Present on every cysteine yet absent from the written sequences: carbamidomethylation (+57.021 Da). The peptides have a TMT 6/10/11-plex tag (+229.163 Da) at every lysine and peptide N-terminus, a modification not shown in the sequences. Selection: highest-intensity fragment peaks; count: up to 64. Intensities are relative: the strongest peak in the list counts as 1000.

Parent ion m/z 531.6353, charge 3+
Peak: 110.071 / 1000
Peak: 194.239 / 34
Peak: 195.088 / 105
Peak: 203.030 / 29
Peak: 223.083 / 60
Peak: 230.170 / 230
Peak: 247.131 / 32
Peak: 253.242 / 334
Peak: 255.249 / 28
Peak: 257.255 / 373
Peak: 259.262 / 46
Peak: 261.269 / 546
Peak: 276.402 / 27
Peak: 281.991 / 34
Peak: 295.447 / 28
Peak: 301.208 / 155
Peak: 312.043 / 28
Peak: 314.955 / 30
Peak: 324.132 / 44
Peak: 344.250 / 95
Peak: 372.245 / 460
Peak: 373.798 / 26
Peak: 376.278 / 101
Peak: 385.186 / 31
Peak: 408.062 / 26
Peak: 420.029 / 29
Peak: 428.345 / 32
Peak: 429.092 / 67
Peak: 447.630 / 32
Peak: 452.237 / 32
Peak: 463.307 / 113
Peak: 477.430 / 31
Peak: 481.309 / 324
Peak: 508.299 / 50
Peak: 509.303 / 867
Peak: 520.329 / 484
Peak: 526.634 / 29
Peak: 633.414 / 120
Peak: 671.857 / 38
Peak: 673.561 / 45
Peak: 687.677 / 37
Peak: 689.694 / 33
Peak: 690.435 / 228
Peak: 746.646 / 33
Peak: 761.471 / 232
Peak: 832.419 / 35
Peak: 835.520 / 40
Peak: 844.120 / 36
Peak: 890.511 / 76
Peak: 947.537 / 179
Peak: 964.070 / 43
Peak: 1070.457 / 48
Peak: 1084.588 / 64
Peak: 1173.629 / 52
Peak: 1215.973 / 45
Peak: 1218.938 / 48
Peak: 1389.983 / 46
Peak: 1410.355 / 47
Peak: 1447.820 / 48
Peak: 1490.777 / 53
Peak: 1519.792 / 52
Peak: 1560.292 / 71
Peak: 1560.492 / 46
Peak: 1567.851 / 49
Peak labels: 110.071 imm(H), 195.088 int. HG, 230.170 whole tag, 301.208 b1, 324.132 int. HGE, 344.250 a2, 372.245 b2, 376.278 y1, 452.237 b7++, 463.307 y2, 481.309 a3, 509.303 b3, 520.329 y3, 633.414 y4, 690.435 y5, 761.471 y6, 832.419 b6, 890.511 y7, 947.537 y8, 1084.588 y9
Candidates, best first:
#1 AAHHGEAGLGSK [0.99]
Calculated mass: 1591.8836 Da
Share of listed intensity explained: 63%
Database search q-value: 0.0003
Protein match: NAD(P)H oxidase (H2O2-forming) (MGAL_10B090349, A0A8B6GX76)
Protein positions: 78-89
Order not fixed by the main ion series: none

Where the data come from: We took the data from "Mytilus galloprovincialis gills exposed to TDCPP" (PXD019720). The biological source of the sample is Mytilus galloprovincialis. Sample conditions: run type: fraction series; material: gills; mixed conditions: control, solvent control (acetone) and TDCPP 10 µg/L at 7 and 28 days; extract: high pH reversed-phase peptide fraction; fraction: fraction 6. The protein sample was treated with trypsin for digestion. The experiment used LTQ Orbitrap Elite as its mass spectrometer.